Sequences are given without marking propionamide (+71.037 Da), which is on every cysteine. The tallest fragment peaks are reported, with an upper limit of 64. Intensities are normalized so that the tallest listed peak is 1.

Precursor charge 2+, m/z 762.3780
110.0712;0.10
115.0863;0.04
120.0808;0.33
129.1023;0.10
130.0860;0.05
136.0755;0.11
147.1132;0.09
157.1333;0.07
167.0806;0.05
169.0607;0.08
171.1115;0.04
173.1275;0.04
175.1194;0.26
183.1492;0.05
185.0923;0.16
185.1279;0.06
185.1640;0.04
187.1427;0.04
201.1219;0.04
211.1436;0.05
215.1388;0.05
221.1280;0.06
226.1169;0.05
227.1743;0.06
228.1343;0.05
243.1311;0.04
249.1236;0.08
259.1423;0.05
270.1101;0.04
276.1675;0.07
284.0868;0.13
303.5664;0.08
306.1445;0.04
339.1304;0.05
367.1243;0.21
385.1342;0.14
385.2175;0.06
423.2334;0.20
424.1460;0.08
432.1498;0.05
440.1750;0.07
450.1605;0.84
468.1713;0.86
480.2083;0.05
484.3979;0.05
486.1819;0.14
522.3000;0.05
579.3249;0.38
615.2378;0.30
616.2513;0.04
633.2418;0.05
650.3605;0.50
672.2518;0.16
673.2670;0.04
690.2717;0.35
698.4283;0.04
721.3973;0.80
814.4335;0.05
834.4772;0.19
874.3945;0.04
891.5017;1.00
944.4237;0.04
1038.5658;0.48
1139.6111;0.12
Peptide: AN(-nh3)DTTFGLAAGVFTR 75%
Observed mass: 1522.741 Da
Fragment ions: 891.5017 [y9]; 468.1713 [b5-18]; 721.3973 [y7]; 650.3605 [y6]; 1038.5658 [y10]; 579.3249 [y5]; 690.2717 [b7]; 120.0808 [Imm-F]; 615.2378 [b6-18]; 175.1194 [y1]; 367.1243 [b4-18]; 423.2334 [y3]; 834.4772 [y8]; 672.2518 [b7-18]; 486.1819 [b5]; 385.1342 [b4]; 284.0868 [b3]; 1139.6111 [y11]; 249.1236 [internal TF]; 169.0607 [b2]; 276.1675 [y2]; 157.1333 [internal LA-28]; 221.1280 [internal TF-28]; 185.1279 [internal LA]; 522.3000 [y4]; 633.2418 [b6]; 228.1343 [internal AGV]; 259.1423 [y2-17]; 171.1115 [internal GL]; 306.1445 [internal TFG]; 874.3945 [b9]

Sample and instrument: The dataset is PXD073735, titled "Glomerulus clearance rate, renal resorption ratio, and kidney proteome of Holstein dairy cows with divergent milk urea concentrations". The sample was prepared from Bos taurus. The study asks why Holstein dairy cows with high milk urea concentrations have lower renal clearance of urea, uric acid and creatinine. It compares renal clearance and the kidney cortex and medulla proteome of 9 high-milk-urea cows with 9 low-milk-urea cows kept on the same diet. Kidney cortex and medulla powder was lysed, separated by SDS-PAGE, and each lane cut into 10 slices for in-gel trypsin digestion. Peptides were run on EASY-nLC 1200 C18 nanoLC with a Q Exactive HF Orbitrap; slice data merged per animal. The protease here was trypsin. MS/MS acquired on Q Exactive HF.